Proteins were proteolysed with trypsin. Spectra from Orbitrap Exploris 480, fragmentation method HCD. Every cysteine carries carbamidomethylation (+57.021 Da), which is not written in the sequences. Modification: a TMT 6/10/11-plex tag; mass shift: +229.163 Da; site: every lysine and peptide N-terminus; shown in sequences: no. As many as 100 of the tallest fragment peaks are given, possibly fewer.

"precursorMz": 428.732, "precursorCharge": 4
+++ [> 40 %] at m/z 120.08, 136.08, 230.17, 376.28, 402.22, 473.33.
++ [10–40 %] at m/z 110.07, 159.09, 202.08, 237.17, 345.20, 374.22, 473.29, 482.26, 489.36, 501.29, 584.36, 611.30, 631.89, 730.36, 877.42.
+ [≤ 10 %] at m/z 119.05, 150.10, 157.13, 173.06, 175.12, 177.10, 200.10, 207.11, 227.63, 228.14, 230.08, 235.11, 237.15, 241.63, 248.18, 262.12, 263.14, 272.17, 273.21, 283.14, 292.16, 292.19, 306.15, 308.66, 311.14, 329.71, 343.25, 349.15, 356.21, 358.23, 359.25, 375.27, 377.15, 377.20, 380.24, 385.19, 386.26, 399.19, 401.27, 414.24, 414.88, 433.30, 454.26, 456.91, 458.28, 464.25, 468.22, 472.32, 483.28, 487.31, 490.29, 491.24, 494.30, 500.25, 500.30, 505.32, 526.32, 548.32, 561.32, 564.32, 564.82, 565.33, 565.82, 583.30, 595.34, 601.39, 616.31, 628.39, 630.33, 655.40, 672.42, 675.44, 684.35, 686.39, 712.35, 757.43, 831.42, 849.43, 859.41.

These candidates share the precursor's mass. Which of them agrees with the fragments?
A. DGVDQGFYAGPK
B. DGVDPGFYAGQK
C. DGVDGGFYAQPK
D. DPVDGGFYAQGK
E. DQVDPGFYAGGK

Option: C; peptide: DGVDGGFYAQPK. Matches (b and y ions) = 9 for A, 6 for B, 11 for C, 4 for D and 4 for E.

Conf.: 99%
Peak identities:
immonium F: 120.08
immonium Y: 136.08
internal-DG: 173.06
internal-AQ: 200.10
internal-YA-CO: 207.11
internal-DGG: 230.08
cleaved tag: 230.17
internal-YA: 235.11
y2 2+: 237.17
internal-GGF: 262.12
internal-FY-CO: 283.14
internal-FY: 311.14
b1: 345.20
y1-NH3: 359.25
a2: 374.22
y1: 376.28
internal-DGGF: 377.15
b2: 402.22
a3: 473.29
y2: 473.33
b3-H2O: 483.28
b3: 501.29
y3-NH3: 584.36
y3: 601.39
b4: 616.31
y4-NH3: 655.40
y4: 672.42
b6-H2O: 712.35
b6: 730.36
a7: 849.43
b7-H2O: 859.41
b7: 877.42